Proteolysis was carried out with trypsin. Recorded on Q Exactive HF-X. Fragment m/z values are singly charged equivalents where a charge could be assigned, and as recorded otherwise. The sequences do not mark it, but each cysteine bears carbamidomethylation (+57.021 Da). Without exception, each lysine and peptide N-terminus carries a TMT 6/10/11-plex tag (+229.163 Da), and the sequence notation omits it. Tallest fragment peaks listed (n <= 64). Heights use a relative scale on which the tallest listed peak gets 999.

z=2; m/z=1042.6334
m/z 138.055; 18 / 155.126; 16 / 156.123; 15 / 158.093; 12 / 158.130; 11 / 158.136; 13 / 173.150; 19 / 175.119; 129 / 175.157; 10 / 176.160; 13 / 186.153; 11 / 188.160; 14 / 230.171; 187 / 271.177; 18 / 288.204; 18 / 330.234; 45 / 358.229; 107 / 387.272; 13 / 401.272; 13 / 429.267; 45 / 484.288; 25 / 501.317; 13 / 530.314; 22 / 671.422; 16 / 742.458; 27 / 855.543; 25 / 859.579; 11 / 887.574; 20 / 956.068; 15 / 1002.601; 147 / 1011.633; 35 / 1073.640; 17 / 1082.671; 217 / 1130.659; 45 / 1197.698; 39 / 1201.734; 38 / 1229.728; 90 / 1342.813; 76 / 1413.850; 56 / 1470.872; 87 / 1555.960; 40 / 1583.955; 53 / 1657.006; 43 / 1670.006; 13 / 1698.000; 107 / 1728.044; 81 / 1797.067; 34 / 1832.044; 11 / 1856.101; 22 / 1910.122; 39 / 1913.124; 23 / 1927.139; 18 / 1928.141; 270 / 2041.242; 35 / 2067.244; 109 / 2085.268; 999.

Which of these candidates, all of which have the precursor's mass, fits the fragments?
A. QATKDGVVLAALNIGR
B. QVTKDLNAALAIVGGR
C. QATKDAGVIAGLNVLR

Answer: C

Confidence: 99%
Matched peaks: 175.119 y1, 288.204 y2, 387.272 y3, 501.317 y4, 671.422 y6, 742.458 y7, 855.543 y8, 1011.633 y10, 1082.671 y11, 1197.698 y12, 358.229 b1, 429.267 b2, 530.314 b3, 887.574 b4, 1002.601 b5, 1073.640 b6, 1130.659 b7, 1229.728 b8, 1342.813 b9, 1413.850 b10, 1470.872 b11, 1583.955 b12, 1698.000 b13, 1797.067 b14, 158.093 y1-NH3, 271.177 y2-NH3, 484.288 y4-NH3, 330.234 a1, 401.272 a2, 859.579 a4, 1201.734 a8, 1555.960 a12, 1670.006 a13, 230.171 tag ion